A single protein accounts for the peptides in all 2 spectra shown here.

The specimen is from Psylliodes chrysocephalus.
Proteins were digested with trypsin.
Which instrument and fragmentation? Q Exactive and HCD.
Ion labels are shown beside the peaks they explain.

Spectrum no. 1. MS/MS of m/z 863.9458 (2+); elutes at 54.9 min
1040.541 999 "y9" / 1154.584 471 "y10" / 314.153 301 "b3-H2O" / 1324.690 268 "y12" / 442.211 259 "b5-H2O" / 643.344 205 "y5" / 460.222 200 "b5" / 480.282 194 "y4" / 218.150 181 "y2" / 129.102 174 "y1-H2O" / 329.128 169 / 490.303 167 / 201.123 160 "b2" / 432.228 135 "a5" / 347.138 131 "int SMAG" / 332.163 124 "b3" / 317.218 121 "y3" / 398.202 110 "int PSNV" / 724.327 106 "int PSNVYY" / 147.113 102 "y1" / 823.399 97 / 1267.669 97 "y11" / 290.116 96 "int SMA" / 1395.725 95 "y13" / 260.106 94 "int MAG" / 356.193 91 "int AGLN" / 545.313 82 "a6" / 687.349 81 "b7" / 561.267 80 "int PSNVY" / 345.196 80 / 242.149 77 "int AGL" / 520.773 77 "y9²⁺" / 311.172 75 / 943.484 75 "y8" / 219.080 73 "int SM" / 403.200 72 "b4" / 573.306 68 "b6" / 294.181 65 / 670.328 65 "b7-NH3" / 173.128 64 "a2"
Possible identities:
1) ISMAGLNPSNVYYVAK, 99%

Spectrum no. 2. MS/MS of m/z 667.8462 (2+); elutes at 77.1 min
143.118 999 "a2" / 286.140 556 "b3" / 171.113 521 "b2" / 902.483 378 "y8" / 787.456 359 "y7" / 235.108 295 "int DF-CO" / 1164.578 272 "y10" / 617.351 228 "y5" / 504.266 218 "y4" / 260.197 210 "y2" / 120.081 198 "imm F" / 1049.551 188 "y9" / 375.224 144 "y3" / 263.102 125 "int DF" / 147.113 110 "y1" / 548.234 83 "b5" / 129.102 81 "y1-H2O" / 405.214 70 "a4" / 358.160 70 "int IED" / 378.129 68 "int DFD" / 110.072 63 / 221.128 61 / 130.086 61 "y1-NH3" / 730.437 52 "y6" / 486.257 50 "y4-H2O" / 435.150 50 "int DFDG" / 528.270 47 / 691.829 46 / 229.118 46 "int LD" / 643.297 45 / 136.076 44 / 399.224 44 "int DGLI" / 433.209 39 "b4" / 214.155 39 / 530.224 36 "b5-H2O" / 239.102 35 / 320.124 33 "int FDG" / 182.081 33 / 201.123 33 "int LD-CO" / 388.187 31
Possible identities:
1) GLDFDGLIEDLK, 99%

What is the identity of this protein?
Aspartate aminotransferase (PSYICH_LOCUS5373, A0A9P0CRM2).

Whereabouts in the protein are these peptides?
GLDFDGLIEDLK (160-171), ISMAGLNPSNVYYVAK (380-395).

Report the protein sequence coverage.
Together they cover 28 out of 408 residues (7%).